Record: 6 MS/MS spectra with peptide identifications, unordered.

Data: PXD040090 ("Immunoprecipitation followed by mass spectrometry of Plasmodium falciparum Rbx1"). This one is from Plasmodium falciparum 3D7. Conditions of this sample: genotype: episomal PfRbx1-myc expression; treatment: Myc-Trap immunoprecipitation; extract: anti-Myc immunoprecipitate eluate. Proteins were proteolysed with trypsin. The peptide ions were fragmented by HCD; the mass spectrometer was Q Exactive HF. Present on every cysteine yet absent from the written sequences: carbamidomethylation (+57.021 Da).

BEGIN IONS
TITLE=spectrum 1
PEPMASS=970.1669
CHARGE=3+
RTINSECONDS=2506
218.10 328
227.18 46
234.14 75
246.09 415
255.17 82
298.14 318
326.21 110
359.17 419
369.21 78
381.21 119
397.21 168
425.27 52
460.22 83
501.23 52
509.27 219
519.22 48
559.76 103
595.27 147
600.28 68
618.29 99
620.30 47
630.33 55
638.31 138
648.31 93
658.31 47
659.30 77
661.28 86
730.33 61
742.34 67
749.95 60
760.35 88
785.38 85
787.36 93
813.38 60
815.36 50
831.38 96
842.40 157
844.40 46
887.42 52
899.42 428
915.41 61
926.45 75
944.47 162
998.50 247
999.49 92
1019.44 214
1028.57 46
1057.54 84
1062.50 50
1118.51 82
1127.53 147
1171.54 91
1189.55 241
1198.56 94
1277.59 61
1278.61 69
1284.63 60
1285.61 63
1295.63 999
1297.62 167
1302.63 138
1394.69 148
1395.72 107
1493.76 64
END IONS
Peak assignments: 1295.63 = y13 | 899.42 = y9 | 359.17 = b3 | 246.09 = b2 | 218.10 = a2 | 298.14 = internal PAE | 998.50 = y10 | 1189.55 = b12 | 509.27 = y5 | 1019.44 = b10 | 397.21 = internal VPAE | 842.40 = y8 | 1394.69 = y14 | 1127.53 = y11 | 638.31 = y6 | 1302.63 = b13 | 381.21 = y3 | 618.29 = b6 | 1198.56 = y12 | 648.31 = y13^2+ | 1171.54 = b12-18 | 785.38 = y7 | 460.22 = b4 | 1118.51 = b11 | 234.14 = y2 | 1278.61 = y13-17 | 600.28 = b6-18 | 1493.76 = y15 | 1285.61 = b13-17 | 1284.63 = b13-18 | 815.36 = b8-18 | 620.30 = y6-18 | 227.18 = internal LL
Putative peptide: NMITGTSQADVALLVVPAEVGGFEGAFSK
ID confidence: confident
Next best: -

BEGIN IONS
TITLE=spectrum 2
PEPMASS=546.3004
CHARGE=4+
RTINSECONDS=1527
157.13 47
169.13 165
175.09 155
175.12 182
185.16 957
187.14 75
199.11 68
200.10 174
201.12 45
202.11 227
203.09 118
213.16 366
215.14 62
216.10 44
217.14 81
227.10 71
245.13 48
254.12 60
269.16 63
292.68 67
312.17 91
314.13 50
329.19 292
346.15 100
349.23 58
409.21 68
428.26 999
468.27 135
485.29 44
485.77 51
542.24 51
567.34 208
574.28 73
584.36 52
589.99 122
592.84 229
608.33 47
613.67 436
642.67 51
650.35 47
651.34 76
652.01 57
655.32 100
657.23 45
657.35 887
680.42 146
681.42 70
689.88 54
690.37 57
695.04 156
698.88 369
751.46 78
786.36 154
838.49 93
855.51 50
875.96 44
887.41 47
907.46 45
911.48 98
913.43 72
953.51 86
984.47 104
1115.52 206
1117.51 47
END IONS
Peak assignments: 428.26 = y8^2+ | 185.16 = a2 | 657.35 = y18^3+ | 613.67 = y17^3+ | 698.88 = y13^2+ | 213.16 = b2 | 329.19 = y3 | 592.84 = y11^2+ | 567.34 = y5-17 | 175.12 = y1 | 695.04 = y19^3+ | 175.09 = internal MA-28 | 680.42 = y6-17 | 468.27 = y4-17 | 589.99 = y16^3+ | 203.09 = internal MA | 911.48 = y17-17^2+ | 838.49 = y8-17 | 312.17 = y3-17 | 953.51 = y9-17 | 217.14 = internal LM-28 | 751.46 = y7-17 | 187.14 = internal TL-28 | 292.68 = y5^2+ | 215.14 = internal TL | 349.23 = y6^2+ | 690.37 = y13-18^2+ 13C | 689.88 = y13-18^2+ | 584.36 = y5 | 485.77 = y9^2+ | 542.24 = internal PDTLD | 314.13 = internal PDT | 855.51 = y8 | 245.13 = internal LM | 650.35 = y12^2+ | 216.10 = internal TN | 485.29 = y4 | 875.96 = y16-17^2+
Putative peptide: VLMATNRPDTLDSALVRPGR
ID confidence: confident
Next best: -

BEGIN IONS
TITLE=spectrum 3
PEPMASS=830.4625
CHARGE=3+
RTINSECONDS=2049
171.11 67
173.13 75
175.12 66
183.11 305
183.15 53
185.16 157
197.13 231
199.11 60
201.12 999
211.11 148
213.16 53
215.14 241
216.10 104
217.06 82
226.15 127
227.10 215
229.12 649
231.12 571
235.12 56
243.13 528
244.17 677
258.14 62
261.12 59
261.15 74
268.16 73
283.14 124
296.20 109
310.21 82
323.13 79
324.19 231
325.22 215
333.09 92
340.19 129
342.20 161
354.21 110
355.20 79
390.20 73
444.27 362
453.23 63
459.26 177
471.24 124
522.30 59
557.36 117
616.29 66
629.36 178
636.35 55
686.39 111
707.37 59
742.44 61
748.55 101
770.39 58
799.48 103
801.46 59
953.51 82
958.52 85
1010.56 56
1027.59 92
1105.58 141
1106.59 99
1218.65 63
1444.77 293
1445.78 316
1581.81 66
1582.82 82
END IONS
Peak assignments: 201.12 = a2 | 244.17 = y2 | 229.12 = b2 | 243.13 = internal IE | 1445.78 = y13 13C | 1444.77 = y13 | 215.14 = internal IE-28 | 197.13 = internal PV | 324.19 = b3-18 | 227.10 = internal PE | 325.22 = internal PVK | 629.36 = y6 | 459.26 = y4 | 342.20 = b3 | 185.16 = internal VI-28 | 211.11 = b2-18 | 1105.58 = y10 | 340.19 = internal ELP | 226.15 = y2-18 | 471.24 = b4 | 354.21 = y3-18 | 216.10 = internal SQ | 1027.59 = b9-18 | 958.52 = y9 | 1582.82 = y14 13C | 310.21 = internal LPV | 953.51 = y17^2+ | 355.20 = y3-17 | 390.20 = internal EIF | 171.11 = internal LG | 616.29 = internal PEIFE | 1581.81 = y14 | 453.23 = b4-18 | 1218.65 = y11 | 258.14 = internal SLG | 742.44 = y7 | 199.11 = internal PE-28 | 235.12 = internal HP | 636.35 = b11^2+ | 213.16 = internal VI
Putative peptide: EVIELPVKHPEIFESLGISQPK
ID confidence: confident
Next best: -

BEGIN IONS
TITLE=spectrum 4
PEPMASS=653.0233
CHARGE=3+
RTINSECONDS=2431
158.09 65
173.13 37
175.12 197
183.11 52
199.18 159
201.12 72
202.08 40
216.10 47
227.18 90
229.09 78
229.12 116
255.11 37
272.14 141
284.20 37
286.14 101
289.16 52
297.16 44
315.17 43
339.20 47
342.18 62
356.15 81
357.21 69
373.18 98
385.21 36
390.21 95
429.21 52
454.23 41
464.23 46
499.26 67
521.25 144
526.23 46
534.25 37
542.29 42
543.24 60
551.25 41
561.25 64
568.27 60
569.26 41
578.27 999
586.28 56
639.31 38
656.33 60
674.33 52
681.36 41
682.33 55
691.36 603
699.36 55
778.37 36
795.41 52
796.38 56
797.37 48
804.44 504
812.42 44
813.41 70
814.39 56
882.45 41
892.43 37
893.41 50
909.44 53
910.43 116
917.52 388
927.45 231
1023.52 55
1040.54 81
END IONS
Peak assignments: 578.27 = y5 | 691.36 = y6 | 804.44 = y7 | 917.52 = y8 | 927.45 = b9 | 175.12 = y1 | 199.18 = internal IL-28 | 521.25 = y4 | 272.14 = y2-17 | 910.43 = b9-17 | 229.12 = b2 | 286.14 = b3 | 373.18 = y3-17 | 390.21 = y3 | 227.18 = internal IL | 1040.54 = b10 | 229.09 = internal NN | 201.12 = a2 | 813.41 = b8 | 357.21 = a4 | 158.09 = y1-17 | 561.25 = y5-17 | 342.18 = internal LNN | 568.27 = b6-18 | 796.38 = b8-17 | 586.28 = b6 | 1023.52 = b10-17 | 909.44 = b9-18 | 674.33 = y6-17 | 289.16 = y2 | 429.21 = internal NSLN | 216.10 = internal TN | 297.16 = internal NSL-18 | 315.17 = internal NSL | 681.36 = b7-18 | 202.08 = internal NS | 284.20 = internal LIG | 385.21 = b4
Putative peptide: IDGVNSLNNILLIGMTNR
ID confidence: confident
Next best: -

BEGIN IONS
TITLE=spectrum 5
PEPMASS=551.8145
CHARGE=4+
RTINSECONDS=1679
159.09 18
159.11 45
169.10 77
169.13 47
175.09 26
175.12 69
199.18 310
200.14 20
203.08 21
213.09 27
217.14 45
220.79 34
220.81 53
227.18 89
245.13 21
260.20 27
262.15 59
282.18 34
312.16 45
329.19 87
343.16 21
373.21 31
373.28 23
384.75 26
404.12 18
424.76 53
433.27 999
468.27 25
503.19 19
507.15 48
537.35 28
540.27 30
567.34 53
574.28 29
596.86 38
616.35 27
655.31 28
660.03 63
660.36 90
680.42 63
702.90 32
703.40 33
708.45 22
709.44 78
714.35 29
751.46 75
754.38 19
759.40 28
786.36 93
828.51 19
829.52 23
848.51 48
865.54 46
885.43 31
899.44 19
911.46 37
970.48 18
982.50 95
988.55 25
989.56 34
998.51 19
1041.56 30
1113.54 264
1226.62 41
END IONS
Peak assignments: 433.27 = y8^2+ | 199.18 = a2 | 660.36 = y18^3+ 13C | 227.18 = b2 | 329.19 = y3 | 169.10 = internal PA | 751.46 = y7-17 | 175.12 = y1 | 680.42 = y6-17 | 660.03 = y18^3+ | 424.76 = y8-17^2+ | 567.34 = y5-17 | 848.51 = y8-17 | 865.54 = y8 | 217.14 = internal IM-28 | 596.86 = y11^2+ | 282.18 = internal PAL | 703.40 = y13^2+ 13C | 702.90 = y13^2+ | 540.27 = internal PDVLD | 537.35 = internal PALVR | 213.09 = internal PD | 616.35 = y17^3+ | 175.09 = internal MA-28 | 384.75 = y7^2+ | 468.27 = y4-17 | 245.13 = internal IM | 203.08 = internal MA
Putative peptide: IIMATNRPDVLDPALVRPGR
ID confidence: fairly confident
Next best: -

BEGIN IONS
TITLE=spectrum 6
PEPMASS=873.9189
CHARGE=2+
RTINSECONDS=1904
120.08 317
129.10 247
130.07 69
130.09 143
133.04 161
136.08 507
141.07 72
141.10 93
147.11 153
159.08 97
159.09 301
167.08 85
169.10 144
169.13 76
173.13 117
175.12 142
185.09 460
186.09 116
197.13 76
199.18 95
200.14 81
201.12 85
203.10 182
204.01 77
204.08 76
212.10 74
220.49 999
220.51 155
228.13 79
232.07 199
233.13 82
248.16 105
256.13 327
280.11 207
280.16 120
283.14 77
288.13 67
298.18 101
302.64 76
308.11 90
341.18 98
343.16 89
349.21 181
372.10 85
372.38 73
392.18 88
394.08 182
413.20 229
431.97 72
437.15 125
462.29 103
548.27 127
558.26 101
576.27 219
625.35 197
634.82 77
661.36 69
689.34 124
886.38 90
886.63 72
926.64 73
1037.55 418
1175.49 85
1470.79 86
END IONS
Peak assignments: 136.08 = Y immonium | 185.09 = b2-18 | 1037.55 = y9 | 256.13 = b3-18 | 120.08 = F immonium | 129.10 = y1-18 | 413.20 = internal PSLD | 576.27 = internal PSLDY | 625.35 = y5 | 203.10 = b2 | 349.21 = y3 | 133.04 = C(cam) immonium | 147.11 = y1 | 130.09 = y1-17 | 437.15 = internal CFE | 280.16 = internal PSL-18 | 248.16 = y2 | 462.29 = y4 | 298.18 = internal PSL | 392.18 = internal LDY
Putative peptide: TTACFEPSLDYITTK
ID confidence: fairly confident
Next best: -